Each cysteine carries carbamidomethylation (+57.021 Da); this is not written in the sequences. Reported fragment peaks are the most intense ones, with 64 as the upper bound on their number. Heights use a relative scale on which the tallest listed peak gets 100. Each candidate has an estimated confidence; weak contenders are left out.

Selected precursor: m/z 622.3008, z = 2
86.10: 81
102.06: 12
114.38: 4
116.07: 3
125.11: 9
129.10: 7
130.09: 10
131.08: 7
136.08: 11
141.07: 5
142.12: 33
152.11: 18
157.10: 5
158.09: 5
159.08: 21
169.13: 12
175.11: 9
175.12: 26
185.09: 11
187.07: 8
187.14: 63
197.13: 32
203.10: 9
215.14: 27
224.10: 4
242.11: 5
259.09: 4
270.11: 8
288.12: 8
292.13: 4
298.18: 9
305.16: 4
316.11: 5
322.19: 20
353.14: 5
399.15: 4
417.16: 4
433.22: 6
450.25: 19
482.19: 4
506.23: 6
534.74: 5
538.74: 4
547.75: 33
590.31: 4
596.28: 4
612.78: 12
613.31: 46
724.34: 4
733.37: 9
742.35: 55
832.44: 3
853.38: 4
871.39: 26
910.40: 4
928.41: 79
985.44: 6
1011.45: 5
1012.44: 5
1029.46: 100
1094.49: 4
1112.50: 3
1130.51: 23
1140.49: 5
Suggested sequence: LTTGEEYQFR
Match confidence: almost certain, 99%
PTMs: none; Intensity explained: 79%; Protein: Titin (Ttn, A2ASS6); Position in protein: 28423-28432; Organism: Mus musculus; Order taken from the database: none
Labelled peaks:
86.10: L/I immonium
102.06: E immonium
131.08: TG-CO internal
136.08: Y immonium
141.07: TG-H2O internal
158.09: y1-NH3
159.08: TG internal
175.11: TT-CO internal
175.12: y1
185.09: TT-H2O internal
187.07: GE internal
187.14: a2
197.13: b2-H2O
203.10: TT internal
215.14: b2
259.09: EE internal
270.11: TGE-H2O internal
288.12: TGE internal
292.13: YQ internal
298.18: b3-H2O
305.16: y2-NH3
316.11: GEE internal
322.19: y2
417.16: TGEE internal
433.22: y3-NH3
450.25: y3
506.23: y8-H2O 2+
596.28: y4-NH3
613.31: y4
724.34: y5-H2O
742.35: y5
853.38: y6-H2O
871.39: y6
910.40: y7-H2O
928.41: y7
1011.45: y8-H2O
1012.44: y8-NH3
1029.46: y8
1112.50: y9-H2O
1130.51: y9

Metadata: Source organism: Mus musculus. Recorded for this sample: treatment: anti-MCCA antibody pull-down. Cleaved with trypsin. The instrument in this experiment was Q Exactive; ions were fragmented by HCD.